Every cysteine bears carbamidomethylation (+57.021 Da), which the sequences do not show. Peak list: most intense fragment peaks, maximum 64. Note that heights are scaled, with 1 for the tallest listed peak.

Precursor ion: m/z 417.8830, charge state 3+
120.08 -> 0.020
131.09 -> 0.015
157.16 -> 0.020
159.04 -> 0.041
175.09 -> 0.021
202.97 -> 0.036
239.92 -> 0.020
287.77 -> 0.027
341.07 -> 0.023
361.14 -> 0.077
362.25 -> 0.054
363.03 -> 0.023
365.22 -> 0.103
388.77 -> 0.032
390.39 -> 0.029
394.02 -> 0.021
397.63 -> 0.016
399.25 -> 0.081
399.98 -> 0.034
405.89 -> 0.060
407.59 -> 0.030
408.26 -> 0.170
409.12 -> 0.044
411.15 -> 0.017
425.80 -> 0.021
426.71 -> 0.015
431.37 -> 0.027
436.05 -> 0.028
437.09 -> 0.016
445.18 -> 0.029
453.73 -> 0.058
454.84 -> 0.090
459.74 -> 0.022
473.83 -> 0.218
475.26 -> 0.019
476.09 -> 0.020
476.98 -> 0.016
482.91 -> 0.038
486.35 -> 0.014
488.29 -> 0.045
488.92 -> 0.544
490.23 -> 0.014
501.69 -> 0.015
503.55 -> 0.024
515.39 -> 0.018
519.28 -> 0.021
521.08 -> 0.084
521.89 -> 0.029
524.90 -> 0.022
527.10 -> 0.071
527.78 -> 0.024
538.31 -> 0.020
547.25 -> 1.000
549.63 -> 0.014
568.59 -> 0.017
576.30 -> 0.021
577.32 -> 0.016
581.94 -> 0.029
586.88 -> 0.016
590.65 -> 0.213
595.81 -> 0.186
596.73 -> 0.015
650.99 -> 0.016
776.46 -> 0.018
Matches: {"ASFGIEKESQR": "confident, 99%"}
Elemental formula: C53H86N16O19
Calculated mass: 1250.6255 Da
Source protein: Glutathione biosynthesis bifunctional protein GshAB (gshAB, A0A2T5IR92)
Protein positions: 21-31
Organism: Trichococcus patagoniensis
Residues whose order the peaks leave open: G4-K7, S9-Q10
Fragment ions: 120.08 = F immonium; 159.04 = b2; 175.09 = y1; 365.22 = y9+++; 390.39 = y3; 473.83 = y8++; 519.28 = y4; 547.25 = y9++; 590.65 = y10++

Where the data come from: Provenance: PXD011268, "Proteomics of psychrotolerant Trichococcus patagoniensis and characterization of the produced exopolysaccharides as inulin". Species: Trichococcus patagoniensis. Recorded for this sample: strain: DSM 18806T; material: cells; treatment: growth at 30 °C; extract: French press lysate, in-gel tryptic digest; fraction: gel slice a. Enzymatic digestion was performed using trypsin. Mass spectrometer LTQ Orbitrap, fragmentation CID. Fragment masses are of low resolution, good to about 0.5 m/z.